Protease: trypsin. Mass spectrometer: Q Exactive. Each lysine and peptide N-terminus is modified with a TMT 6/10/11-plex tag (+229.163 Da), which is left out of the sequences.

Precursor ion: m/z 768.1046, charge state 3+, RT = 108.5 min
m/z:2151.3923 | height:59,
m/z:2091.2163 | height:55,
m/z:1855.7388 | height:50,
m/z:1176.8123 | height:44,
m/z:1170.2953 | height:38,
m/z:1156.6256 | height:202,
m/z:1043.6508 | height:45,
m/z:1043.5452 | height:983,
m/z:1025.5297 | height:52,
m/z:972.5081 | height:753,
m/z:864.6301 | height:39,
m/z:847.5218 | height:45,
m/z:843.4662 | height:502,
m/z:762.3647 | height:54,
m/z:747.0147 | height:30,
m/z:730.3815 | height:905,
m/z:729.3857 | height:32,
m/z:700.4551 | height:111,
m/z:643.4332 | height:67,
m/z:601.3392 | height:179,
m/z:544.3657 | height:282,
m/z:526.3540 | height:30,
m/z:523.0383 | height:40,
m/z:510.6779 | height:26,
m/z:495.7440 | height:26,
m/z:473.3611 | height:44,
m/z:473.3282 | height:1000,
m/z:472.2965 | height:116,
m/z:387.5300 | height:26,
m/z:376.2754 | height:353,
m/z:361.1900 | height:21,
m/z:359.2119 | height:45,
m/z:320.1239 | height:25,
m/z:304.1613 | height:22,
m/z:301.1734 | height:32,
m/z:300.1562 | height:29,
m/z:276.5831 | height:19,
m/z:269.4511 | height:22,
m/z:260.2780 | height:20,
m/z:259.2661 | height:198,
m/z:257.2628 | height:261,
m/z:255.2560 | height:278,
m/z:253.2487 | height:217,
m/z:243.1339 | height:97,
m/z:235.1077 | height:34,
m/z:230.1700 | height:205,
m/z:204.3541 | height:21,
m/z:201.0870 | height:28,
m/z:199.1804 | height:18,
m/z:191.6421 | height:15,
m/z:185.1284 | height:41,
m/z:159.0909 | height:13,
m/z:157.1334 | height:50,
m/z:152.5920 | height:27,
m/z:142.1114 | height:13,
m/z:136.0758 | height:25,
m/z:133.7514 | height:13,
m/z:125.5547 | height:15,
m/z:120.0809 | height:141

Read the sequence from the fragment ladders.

The precursor at m/z 768.1046, charge 3+, has a neutral mass of 2301.292 Da.

The y ions, taken from the C-terminus, build up from water plus a proton (19.018):
y1 376.2754: +357.2576 = K(+229.16)
y2 473.3282: +97.0528 = P
y3 544.3657: +71.0375 = A
y4 643.4332: +99.0675 = V
y5 700.4551: +57.0219 = G
y6 847.5218: +147.0667 = F
What is left from the last y ion to MH+: 1454.78 = an unassigned stretch

b series, read from the N-terminus, starting from a proton (1.007):
b1 359.2119: +358.2046 = E with the terminal +229.16
b2 472.2965: +113.0846 = L/I
b3 601.3392: +129.0427 = E
b4 730.3815: +129.0423 = E
b5 843.4662: +113.0847 = L/I
b6 972.5081: +129.0419 = E
b7 1043.5452: +71.0371 = A
b8 1156.6256: +113.0804 = L/I

b 1156.6256 plus y 847.5218 differs from the neutral mass plus two protons by 299.16 = perhaps L/I + W (order unknown)

Together the steps give ELEELEAL[299.16]FGVAPK, with each open stretch written as its mass. I and L are not distinguished.

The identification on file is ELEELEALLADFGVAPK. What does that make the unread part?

Gap 299.16 -> LAD (299.148)
Calculated mass 2301.287 Da; observed 2301.292 Da.

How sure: confident, 99%
Ions assigned:
120.0809	immonium F
157.1334	internal AL-CO
185.1284	internal AL
201.0870	internal EA
230.1700	cleaved tag
243.1339	internal LE
300.1562	internal LAD
320.1239	internal DFG
359.2119	b1
376.2754	y1
472.2965	b2
473.3282	y2
526.3540	y3-H2O
544.3657	y3
601.3392	b3
643.4332	y4
700.4551	y5
730.3815	b4
843.4662	b5
847.5218	y6
972.5081	b6
1025.5297	b7-H2O
1043.5452	b7
1156.6256	b8